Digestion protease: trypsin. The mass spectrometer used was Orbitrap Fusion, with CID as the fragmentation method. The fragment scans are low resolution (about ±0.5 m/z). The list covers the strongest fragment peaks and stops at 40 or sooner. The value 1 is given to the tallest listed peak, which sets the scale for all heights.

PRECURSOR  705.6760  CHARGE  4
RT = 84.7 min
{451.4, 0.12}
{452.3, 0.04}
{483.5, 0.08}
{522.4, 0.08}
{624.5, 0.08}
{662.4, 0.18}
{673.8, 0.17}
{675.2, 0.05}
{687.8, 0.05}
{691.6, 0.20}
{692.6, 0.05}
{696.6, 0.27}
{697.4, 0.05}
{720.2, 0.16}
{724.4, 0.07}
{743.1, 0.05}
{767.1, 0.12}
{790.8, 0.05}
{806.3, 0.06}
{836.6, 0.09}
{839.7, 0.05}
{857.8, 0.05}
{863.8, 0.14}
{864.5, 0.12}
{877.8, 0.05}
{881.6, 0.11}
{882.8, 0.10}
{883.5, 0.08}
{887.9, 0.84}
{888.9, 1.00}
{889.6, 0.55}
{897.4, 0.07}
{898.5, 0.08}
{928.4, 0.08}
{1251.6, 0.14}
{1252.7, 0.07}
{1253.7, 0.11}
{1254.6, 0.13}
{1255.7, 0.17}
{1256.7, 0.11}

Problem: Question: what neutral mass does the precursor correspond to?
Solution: Computed: 2818.675 Da. Method: (m/z − 1.00728) × 4.

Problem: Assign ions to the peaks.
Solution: 451.4 (y1); 522.4 (y2); 691.6 (y8^2); 877.8 (y11^2); 928.4 (y12^2); 806.3 (y14^3); 483.5 (b3^2); 720.2 (b7^2); 624.5 (b8^3); 767.1 (b13^3); 836.6 (y6 or b2); 452.3 (y1 13C)

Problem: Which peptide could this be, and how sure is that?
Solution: [TMTpro]-VK[TMTpro]ETQEDK[TMTpro]LEGGAAK[TMTpro], 99%

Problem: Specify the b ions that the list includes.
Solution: b3, b7, b8 and b13.

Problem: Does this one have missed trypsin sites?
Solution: n = 2; after K2 and K8.

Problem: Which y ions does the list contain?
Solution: y1, y2, y8, y11, y12 and y14.